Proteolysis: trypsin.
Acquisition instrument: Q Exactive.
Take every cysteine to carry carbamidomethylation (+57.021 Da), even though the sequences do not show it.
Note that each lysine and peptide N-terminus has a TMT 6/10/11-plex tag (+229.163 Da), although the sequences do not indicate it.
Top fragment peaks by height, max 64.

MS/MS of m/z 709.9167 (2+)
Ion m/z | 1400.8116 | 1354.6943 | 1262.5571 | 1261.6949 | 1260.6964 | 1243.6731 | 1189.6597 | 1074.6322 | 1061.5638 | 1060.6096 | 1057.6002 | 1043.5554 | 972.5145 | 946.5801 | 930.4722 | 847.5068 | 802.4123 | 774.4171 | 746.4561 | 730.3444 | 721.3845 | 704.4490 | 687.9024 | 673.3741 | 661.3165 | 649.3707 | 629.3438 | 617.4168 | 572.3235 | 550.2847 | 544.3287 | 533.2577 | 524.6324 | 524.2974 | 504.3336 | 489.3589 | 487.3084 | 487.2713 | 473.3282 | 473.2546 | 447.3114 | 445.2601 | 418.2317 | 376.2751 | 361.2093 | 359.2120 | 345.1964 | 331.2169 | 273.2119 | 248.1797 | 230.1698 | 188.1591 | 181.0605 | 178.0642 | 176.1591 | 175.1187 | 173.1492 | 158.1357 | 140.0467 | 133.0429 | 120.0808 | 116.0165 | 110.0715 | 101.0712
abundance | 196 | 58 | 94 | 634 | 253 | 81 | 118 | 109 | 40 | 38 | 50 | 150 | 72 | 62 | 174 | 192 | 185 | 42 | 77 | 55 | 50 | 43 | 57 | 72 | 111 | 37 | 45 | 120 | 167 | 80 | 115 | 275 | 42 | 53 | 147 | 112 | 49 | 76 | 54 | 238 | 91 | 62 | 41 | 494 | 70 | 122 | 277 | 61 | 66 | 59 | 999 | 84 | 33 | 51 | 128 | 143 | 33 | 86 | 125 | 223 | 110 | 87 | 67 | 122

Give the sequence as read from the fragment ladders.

Charge 2+ and m/z 709.9167 put the neutral mass of the precursor at 1417.819 Da.

Series: y; read from: C-terminus; start: water plus a proton (19.018):
y1 376.2751: +357.2573 = K(+229.16)
y2 489.3589: +113.0838 = L/I
y3 617.4168: +128.0579 = Q
y4 746.4561: +129.0393 = E
y5 847.5068: +101.0507 = T
y6 946.5801: +99.0733 = V
y7 1074.6322: +128.0521 = Q
Step from the final y ion to the whole peptide (MH+): 344.19 = D with the terminal +229.16

Starting from a proton (1.007), the b series reads from the N-terminus:
b1 345.1964: +344.1891 = D with the terminal +229.16
b2 473.2546: +128.0582 = Q
b3 572.3235: +99.0689 = V
b4 673.3741: +101.0506 = T
b5 802.4123: +129.0382 = E
b6 930.4722: +128.0599 = Q
b7 1043.5554: +113.0832 = L/I
The last b ion falls 357.26 short of MH+ minus water, which corresponds to K(+229.16)

DQVTEQLK, calculated mass 1417.818 Da, is the peptide that was matched. Note that the steps do not separate L from I.

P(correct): 99%
Ion assignments: [(230.1698, "whole tag"), (376.2751, "y1"), (345.1964, "b1"), (473.2546, "b2"), (847.5068, "y5"), (802.4123, "b5"), (930.4722, "b6"), (572.3235, "b3"), (1043.5554, "b7"), (101.0712, "immonium Q"), (617.4168, "y3"), (544.3287, "a3"), (489.3589, "y2"), (1074.6322, "y7"), (746.4561, "y4"), (673.3741, "b4"), (445.2601, "a2"), (946.5801, "y6"), (1057.6002, "y7-NH3"), (774.4171, "a5")]